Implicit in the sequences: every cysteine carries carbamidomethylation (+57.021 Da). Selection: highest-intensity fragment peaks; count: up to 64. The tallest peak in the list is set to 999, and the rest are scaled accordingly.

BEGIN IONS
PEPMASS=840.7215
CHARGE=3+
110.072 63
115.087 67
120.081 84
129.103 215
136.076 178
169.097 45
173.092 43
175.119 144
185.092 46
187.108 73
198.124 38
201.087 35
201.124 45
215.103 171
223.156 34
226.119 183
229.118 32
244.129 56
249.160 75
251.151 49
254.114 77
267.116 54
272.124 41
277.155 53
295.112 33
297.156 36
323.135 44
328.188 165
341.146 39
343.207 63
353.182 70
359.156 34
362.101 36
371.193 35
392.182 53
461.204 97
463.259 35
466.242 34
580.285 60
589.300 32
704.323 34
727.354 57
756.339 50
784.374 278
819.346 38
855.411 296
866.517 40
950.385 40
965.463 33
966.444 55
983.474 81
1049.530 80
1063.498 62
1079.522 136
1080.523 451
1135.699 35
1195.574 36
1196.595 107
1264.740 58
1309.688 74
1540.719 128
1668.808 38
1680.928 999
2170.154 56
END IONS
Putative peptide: VDLYMDDKPTFDPQAGFNYQR
Match confidence: very high
Modified residues: none; Theoretical neutral mass: 2519.1427 Da; Matched intensity: 44%; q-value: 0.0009; Protein's organism: Spodoptera frugiperda
Labelled peaks:
  175.119 y1
  466.242 y3
  580.285 y4
  727.354 y5
  784.374 y6
  855.411 y7
  983.474 y8
  1080.523 y9
  1540.719 y13
  1668.808 y14
  215.103 b2
  328.188 b3
  966.444 y8-17
  1063.498 y9-17
  187.108 a2
  297.156 internal PQA
  341.146 internal DPQ
  359.156 internal DDK
  362.101 internal MDD
  392.182 internal DLY
  461.204 internal PTFD
  120.081 imm. F
  136.076 imm. Y

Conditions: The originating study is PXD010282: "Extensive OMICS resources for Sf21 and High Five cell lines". Species in the dataset: Spodoptera frugiperda and Trichoplusia ni. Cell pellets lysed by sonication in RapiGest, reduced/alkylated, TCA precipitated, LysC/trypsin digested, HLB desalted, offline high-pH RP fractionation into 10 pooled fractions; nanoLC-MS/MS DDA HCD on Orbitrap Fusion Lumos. Sample details: strain: Sf21; material: cells; extract: tryptic peptides, high pH reversed-phase prefractionated; method: MaxQuant Andromeda peak list, HCD FTMS. Proteolysis was carried out with trypsin. Peaks come from MaxQuant's processed lists, in which most multiply charged fragments are given as 1+.